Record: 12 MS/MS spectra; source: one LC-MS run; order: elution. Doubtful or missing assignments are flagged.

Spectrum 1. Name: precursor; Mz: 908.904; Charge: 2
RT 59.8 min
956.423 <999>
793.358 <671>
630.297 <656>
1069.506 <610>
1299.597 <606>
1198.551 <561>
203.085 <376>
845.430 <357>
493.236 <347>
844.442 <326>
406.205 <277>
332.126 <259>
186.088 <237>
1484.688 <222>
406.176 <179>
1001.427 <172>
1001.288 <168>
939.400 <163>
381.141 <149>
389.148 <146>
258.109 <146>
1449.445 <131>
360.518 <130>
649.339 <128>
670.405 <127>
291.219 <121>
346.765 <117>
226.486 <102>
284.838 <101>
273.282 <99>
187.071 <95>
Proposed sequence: MAEGQTEIYYHSGSSR with an M+1 precursor 0.99
PTMs: none; Monoisotopic mass: 1814.7894 Da; Bond coverage: 11 of 15; Species: Chlorobaculum tepidum; Residues whose order the peaks leave open: M1-A2, G13-R16
Marked peaks: 186.09 is internal GQ, 187.07 is internal EG, 203.09 is b2, 258.11 is internal AEG, 332.13 is b3, 389.15 is b4, 406.21 is y4, 493.24 is y5, 630.30 is y6, 793.36 is y7, 939.40 is y8-17, 956.42 is y8, 1069.51 is y9, 1198.55 is y10, 1299.60 is y11, 1484.69 is y13

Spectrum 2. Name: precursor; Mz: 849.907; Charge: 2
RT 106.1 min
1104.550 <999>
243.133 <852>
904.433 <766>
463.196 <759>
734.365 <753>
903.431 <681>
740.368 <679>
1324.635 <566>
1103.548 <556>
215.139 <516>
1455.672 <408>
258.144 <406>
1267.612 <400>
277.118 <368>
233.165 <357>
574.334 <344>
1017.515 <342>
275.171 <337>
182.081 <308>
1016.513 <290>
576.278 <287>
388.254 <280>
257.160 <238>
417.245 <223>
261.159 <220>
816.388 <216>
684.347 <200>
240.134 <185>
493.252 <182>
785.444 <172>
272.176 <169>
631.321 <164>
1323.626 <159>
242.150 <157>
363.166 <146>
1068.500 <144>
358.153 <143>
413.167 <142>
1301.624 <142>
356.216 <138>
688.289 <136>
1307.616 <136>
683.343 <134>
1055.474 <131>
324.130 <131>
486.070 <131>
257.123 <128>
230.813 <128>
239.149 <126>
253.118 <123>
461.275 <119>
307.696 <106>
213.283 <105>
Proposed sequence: LEMGYSLYGHEIER with an M+2 precursor 0.99
PTMs: none; Monoisotopic mass: 1695.7927 Da; Bond coverage: 8 of 13; Species: Chlorobaculum tepidum; Residues whose order the peaks leave open: L1-E2, G4-Y5, H10-E11, I12-R14
Marked peaks: 215.14 is a2, 243.13 is b2, 324.13 is internal GHE, 358.15 is internal YGH, 417.25 is y3, 683.34 is y5, 684.35 is y5 isotope, 740.37 is y6, 903.43 is y7, 904.43 is y7 isotope, 1016.51 is y8, 1017.52 is y8 isotope, 1103.55 is y9, 1104.55 is y9 isotope, 1323.63 is y11, 1324.64 is y11 isotope

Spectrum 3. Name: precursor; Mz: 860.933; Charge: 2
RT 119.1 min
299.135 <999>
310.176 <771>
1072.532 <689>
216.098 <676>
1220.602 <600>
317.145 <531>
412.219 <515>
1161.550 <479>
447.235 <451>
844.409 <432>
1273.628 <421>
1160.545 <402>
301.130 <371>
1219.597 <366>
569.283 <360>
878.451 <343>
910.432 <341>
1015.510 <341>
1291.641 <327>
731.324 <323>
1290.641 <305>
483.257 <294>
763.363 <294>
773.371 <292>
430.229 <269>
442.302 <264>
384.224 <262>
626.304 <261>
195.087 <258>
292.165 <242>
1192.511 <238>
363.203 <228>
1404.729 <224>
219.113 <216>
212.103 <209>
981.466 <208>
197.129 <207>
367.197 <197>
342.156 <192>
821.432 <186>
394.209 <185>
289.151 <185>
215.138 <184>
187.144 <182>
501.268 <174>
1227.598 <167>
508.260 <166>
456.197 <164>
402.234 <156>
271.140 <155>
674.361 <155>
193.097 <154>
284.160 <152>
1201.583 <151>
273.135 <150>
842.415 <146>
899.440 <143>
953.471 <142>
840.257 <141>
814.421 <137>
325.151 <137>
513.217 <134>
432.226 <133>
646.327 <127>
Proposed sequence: SGATLAFGHGFNIHYK with an M+1 precursor 0.99
PTMs: none; Monoisotopic mass: 1718.8529 Da; Bond coverage: 12 of 15; Species: Chlorobaculum tepidum; Residues whose order the peaks leave open: S1-A3, Y15-K16
Marked peaks: 187.14 is internal TL-28, 195.09 is internal GH, 197.13 is internal TL-18, 215.14 is internal TL, 216.10 is b3, 219.11 is internal AF, 273.14 is internal HY-28, 289.15 is a4, 292.17 is y2-18, 299.14 is b4-18, 301.13 is internal HY, 310.18 is y2, 317.15 is b4, 342.16 is internal FGH, 402.23 is a5, 412.22 is b5-18, 430.23 is b5, 432.23 is internal GFNI, 447.24 is y3, 456.20 is internal HGFN, 483.26 is b6-18, 501.27 is b6, 508.26 is y8^2, 674.36 is y5, 814.42 is a9, 821.43 is y6, 842.42 is b9, 878.45 is y7, 899.44 is b10, 1015.51 is y8, 1072.53 is y9, 1160.55 is b12, 1161.55 is b12 isotope, 1219.60 is y10, 1220.60 is y10 isotope, 1273.63 is b13, 1290.64 is y11, 1291.64 is y11 isotope

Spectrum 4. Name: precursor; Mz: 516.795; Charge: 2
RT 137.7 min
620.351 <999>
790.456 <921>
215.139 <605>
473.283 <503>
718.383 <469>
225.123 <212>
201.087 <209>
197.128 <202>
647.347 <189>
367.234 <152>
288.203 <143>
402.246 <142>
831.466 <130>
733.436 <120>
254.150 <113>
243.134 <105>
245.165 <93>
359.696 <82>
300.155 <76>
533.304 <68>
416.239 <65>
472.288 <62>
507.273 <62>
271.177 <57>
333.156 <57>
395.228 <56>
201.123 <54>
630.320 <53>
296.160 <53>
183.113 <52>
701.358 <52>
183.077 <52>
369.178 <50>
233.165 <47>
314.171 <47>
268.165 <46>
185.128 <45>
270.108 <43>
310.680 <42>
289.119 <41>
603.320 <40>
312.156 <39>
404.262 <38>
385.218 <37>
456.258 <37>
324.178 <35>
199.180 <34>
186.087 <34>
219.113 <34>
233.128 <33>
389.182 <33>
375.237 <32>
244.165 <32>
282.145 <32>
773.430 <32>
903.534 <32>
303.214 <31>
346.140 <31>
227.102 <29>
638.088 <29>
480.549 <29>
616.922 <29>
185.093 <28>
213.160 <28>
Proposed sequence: ELGLFANLR 0.99
PTMs: none; Monoisotopic mass: 1031.5764 Da; Bond coverage: 7 of 8; Species: Chlorobaculum tepidum; Residues whose order the peaks leave open: L8-R9
Marked peaks: 186.09 is internal AN, 215.14 is a2, 219.11 is internal FA, 225.12 is b2-18, 243.13 is b2, 271.18 is y2-17, 282.15 is b3-18, 288.20 is y2, 300.16 is b3, 310.68 is y5^2, 333.16 is internal FAN, 385.22 is y3-17, 395.23 is b4-18, 402.25 is y3, 456.26 is y4-17, 473.28 is y4, 603.32 is y5-17, 620.35 is y5, 733.44 is y6, 773.43 is y7-17, 790.46 is y7, 903.53 is y8

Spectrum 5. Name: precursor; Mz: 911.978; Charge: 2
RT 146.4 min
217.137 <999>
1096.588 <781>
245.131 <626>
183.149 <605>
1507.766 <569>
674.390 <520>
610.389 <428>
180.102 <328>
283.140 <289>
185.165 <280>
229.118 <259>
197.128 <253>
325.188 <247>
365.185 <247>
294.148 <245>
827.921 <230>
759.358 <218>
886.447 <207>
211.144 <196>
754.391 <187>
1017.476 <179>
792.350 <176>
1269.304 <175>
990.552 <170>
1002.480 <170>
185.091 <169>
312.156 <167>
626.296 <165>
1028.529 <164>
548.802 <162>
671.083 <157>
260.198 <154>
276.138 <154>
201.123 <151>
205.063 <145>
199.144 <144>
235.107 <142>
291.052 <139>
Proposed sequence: MILPINTYSDPVLAM[+15.9949]K with an M+1 precursor 0.65 or other 0.35
Marked peaks: 217.14 is a2, 245.13 is b2, 276.14 is y2-18, 294.15 is y2, 312.16 is internal DPV, 325.19 is internal PIN, 365.19 is y3, 610.39 is y6-64, 674.39 is y6

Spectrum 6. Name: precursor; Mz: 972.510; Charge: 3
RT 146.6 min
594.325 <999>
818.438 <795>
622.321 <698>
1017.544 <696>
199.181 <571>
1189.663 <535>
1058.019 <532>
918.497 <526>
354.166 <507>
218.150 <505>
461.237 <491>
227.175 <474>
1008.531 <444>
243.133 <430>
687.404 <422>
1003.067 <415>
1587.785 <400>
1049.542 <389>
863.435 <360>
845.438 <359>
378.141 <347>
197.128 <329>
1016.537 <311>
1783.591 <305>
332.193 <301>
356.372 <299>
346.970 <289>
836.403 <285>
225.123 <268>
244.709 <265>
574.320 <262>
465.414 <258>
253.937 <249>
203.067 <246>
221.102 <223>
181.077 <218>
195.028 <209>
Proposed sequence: LIEEHPVPTPSAM[+15.9949]VAHFQNILLENAK with an M+1 precursor 0.90
PTMs: oxidation on M13; Monoisotopic mass: 2913.5059 Da; Bond coverage: 11 of 25; Species: Chlorobaculum tepidum; Residues whose order the peaks leave open: E3-H5, P6-V7, P8-T9, P10-H16, F17-N19, A25-K26
Marked peaks: 197.13 is internal PV, 199.18 is a2, 218.15 is y2, 225.12 is internal IE-18, 227.18 is b2, 243.13 is internal IE, 332.19 is y3, 461.24 is y4, 574.32 is y5, 594.33 is a5, 622.32 is b5, 687.40 is y6, 818.44 is b7, 863.44 is b16^2, 1016.54 is b9, 1017.54 is b9 isotope, 1058.02 is b19^2, 1189.66 is y10

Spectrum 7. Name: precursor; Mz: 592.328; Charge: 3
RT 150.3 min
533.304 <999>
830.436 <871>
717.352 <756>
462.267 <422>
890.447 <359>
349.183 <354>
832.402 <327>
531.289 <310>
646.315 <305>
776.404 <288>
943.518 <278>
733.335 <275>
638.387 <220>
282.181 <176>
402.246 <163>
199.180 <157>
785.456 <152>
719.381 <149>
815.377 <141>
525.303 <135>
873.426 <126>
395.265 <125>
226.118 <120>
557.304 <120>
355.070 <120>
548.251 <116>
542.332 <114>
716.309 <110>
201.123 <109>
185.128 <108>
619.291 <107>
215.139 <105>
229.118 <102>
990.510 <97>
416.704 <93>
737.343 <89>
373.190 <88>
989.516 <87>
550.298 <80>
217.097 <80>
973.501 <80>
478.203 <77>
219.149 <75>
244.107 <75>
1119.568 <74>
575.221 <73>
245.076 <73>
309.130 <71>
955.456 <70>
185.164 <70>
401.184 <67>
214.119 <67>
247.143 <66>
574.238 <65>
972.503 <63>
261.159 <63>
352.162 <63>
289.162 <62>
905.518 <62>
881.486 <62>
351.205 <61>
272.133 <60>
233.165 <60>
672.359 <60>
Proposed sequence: DKPAILFVNGWAISSR with an M+1 precursor 0.99
PTMs: none; Monoisotopic mass: 1772.9574 Da; Bond coverage: 9 of 15; Species: Chlorobaculum tepidum; Residues whose order the peaks leave open: D1-I5, S14-R16
Marked peaks: 226.12 is b2-18, 282.18 is internal PAI, 349.18 is y3, 395.27 is internal PAIL, 462.27 is y4, 525.30 is b5, 533.30 is y5, 542.33 is internal PAILF, 638.39 is b6, 719.38 is y6, 776.40 is y7, 785.46 is b7, 873.43 is y8-17, 890.45 is y8, 989.52 is y9, 1119.57 is y10-17

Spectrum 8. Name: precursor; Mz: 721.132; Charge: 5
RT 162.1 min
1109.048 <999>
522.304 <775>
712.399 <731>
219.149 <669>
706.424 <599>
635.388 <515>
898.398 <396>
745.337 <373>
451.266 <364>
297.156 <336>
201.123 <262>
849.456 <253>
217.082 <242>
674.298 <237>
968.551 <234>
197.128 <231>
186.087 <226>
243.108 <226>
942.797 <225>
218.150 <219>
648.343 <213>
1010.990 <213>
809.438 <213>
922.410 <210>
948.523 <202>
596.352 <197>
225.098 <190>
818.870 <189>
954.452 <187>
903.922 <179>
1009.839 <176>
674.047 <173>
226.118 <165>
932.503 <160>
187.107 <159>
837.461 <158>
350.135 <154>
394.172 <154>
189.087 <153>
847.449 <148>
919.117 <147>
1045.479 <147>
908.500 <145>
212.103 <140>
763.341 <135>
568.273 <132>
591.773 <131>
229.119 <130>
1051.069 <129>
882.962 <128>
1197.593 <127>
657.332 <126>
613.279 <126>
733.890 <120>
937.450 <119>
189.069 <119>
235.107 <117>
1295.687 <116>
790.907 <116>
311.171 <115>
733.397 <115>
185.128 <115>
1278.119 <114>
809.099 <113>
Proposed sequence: GMVSHTGIDFHVDEYAEHAIGHSSDAMAIAYIR with an M+1 precursor 0.90
PTMs: none; Monoisotopic mass: 3599.6562 Da; Bond coverage: 12 of 32; Species: Chlorobaculum tepidum; Residues whose order the peaks leave open: G1-M2, V3-T6, G7-F10, V12-E14, Y15-H22, S23-D25, Y31-R33
Marked peaks: 189.07 is b2, 451.27 is y3, 522.30 is y4, 591.77 is b11^2, 613.28 is b6, 635.39 is y5, 706.42 is y6, 763.34 is b14^2, 837.46 is y7, 908.50 is y8, 1045.48 is b10, 1197.59 is y11

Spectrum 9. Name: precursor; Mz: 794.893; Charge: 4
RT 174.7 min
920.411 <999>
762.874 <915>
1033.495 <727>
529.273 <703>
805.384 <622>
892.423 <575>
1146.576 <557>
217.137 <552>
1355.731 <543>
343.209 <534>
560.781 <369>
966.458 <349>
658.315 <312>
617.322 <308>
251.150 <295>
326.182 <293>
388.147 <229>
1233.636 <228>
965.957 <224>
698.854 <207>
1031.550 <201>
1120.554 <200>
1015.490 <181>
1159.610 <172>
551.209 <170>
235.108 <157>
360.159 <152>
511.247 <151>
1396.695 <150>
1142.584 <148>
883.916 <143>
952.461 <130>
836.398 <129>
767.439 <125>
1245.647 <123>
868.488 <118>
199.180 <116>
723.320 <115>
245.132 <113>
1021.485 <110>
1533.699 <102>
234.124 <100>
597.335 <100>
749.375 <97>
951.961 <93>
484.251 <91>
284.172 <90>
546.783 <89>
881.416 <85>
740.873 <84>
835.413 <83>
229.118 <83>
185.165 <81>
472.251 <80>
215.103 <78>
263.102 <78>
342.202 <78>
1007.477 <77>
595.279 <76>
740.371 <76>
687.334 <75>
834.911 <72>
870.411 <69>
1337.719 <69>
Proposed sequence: IHGDYHLGQVLYTGNDFVILDFEGEPAR with an M+1 precursor 0.99
PTMs: none; Monoisotopic mass: 3174.5411 Da; Bond coverage: 19 of 27; Species: Chlorobaculum tepidum; Residues whose order the peaks leave open: I1-H2, G3-H6, G8-Q9, G14-N15, P26-R28
Marked peaks: 229.12 is internal LD, 235.11 is internal DF-28, 251.15 is b2, 263.10 is internal DF, 326.18 is y3-17, 342.20 is internal ILD, 343.21 is y3, 388.15 is internal TGND, 472.25 is y4, 511.25 is b9^2, 529.27 is y5, 560.78 is b10^2, 595.28 is b16^3, 617.32 is b11^2, 658.32 is y6, 698.85 is b12^2, 723.32 is b6, 740.37 is b13-18^2, 740.87 is b13-18^2 isotope, 749.38 is b13^2, 805.38 is y7, 834.91 is b15^2, 835.41 is b15^2 isotope, 836.40 is b7, 883.92 is b16-17^2, 892.42 is b16^2, 920.41 is y8, 965.96 is b17^2, 966.46 is b17^2 isotope, 1015.49 is b18^2, 1021.49 is b9, 1033.50 is y9, 1120.55 is b10, 1146.58 is y10, 1233.64 is b11, 1245.65 is y11, 1396.70 is b12

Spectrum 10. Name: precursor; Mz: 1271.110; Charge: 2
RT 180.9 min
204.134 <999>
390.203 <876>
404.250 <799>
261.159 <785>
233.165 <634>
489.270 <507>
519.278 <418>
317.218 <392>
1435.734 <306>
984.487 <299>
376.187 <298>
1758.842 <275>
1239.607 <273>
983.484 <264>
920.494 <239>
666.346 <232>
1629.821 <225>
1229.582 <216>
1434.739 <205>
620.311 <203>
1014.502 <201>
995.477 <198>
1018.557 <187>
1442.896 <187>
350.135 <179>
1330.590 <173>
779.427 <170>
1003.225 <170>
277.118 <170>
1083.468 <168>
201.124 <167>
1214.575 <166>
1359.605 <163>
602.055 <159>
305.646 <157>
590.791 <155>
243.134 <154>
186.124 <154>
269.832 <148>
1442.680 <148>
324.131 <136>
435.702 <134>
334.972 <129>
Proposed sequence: IFEVMVEGHWETVGM[+15.9949]LFDSLGK with an M+1 precursor 0.98
PTMs: oxidation on M15; Monoisotopic mass: 2539.2127 Da; Bond coverage: 11 of 21; Species: Chlorobaculum tepidum; Residues whose order the peaks leave open: I1-F2, V6-V13, G14-M15, G21-K22
Marked peaks: 186.12 is y2-18, 201.12 is internal TV, 204.13 is y2, 233.17 is a2, 261.16 is b2, 277.12 is internal FE, 317.22 is y3, 324.13 is internal EGH, 350.14 is internal FDS, 376.19 is internal FEV, 390.20 is b3, 404.25 is y4, 489.27 is b4, 519.28 is y5, 620.31 is b5, 666.35 is y6, 779.43 is y7, 983.48 is y9, 984.49 is y9 isotope, 1018.56 is y10-64

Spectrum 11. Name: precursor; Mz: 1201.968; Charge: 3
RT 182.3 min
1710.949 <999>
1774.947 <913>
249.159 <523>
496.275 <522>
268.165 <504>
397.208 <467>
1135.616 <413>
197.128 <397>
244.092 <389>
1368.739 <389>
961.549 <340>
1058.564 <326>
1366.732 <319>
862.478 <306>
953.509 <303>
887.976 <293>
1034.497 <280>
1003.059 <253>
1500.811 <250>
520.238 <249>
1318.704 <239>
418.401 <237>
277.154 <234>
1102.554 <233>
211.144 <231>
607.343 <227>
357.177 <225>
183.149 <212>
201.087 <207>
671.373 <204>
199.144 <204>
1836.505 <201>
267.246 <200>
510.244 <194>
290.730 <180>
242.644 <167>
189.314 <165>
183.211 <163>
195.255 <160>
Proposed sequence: YIDQINSAFAPIPVAEVPLFNNEVVGLEM[+15.9949]LRK with an M+1 precursor 0.55 or other 0.45
Marked peaks: 249.16 is a2, 268.17 is internal PVA, 277.15 is b2, 357.18 is internal IDQ, 397.21 is internal PVAE, 496.28 is internal PVAEV, 520.24 is b4, 607.34 is internal PIPVAE, 862.48 is y7, 887.98 is y15^2, 961.55 is y8, 1034.50 is b9-18, 1135.62 is y20^2, 1500.81 is y13-64, 1710.95 is y15-64, 1774.95 is y15

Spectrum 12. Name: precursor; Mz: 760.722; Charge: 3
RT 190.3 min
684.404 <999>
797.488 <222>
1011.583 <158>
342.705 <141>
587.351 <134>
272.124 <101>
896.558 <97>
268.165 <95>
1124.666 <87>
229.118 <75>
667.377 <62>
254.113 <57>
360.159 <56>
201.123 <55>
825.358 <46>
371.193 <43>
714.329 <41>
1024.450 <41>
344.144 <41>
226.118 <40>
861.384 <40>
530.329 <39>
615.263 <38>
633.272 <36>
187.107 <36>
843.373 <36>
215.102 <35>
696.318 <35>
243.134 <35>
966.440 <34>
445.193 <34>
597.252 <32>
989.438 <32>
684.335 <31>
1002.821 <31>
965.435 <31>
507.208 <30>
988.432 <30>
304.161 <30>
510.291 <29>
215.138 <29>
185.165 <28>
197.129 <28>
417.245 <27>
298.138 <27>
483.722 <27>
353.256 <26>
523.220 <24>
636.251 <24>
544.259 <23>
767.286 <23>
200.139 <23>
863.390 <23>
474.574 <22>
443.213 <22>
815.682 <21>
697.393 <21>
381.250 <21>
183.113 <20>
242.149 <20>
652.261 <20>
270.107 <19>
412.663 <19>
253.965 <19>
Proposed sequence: STTVEDVEYMLDVLPGIIER with an M+1 precursor 0.99
PTMs: none; Monoisotopic mass: 2278.1403 Da; Bond coverage: 12 of 19; Species: Chlorobaculum tepidum; Residues whose order the peaks leave open: S1-D6, V7-E8, E19-R20
Marked peaks: 183.11 is internal TV-18, 187.11 is internal DV-28, 201.12 is internal TV, 215.10 is internal DV, 215.14 is internal IE-28, 229.12 is internal VE, 243.13 is internal IE, 268.17 is internal LPG, 272.12 is b3-18, 304.16 is y2, 342.71 is y6^2, 344.14 is internal VED, 360.16 is internal MLD, 371.19 is b4-18, 381.25 is internal LPGI, 417.25 is y3, 443.21 is internal VEDV, 445.19 is internal TVED, 507.21 is internal DVEY, 510.29 is internal PGIIE, 523.22 is internal VEYM, 530.33 is y4, 587.35 is y5, 615.26 is b6-18, 633.27 is b6, 667.38 is y6-17, 684.40 is y6, 714.33 is b7-18, 797.49 is y7, 843.37 is b8-18, 861.38 is b8, 896.56 is y8, 1011.58 is y9, 1024.45 is b9, 1124.67 is y10

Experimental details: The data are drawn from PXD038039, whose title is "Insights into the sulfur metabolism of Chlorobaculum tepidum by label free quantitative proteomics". Sample origin: Chlorobaculum tepidum TLS. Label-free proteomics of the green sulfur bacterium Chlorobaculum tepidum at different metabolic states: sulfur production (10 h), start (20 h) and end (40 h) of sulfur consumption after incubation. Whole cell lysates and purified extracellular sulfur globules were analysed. Sample conditions: material: whole cell lysate; time: 20 hours post incubation. Protease for the digest: trypsin. How were the ions fragmented? By HCD.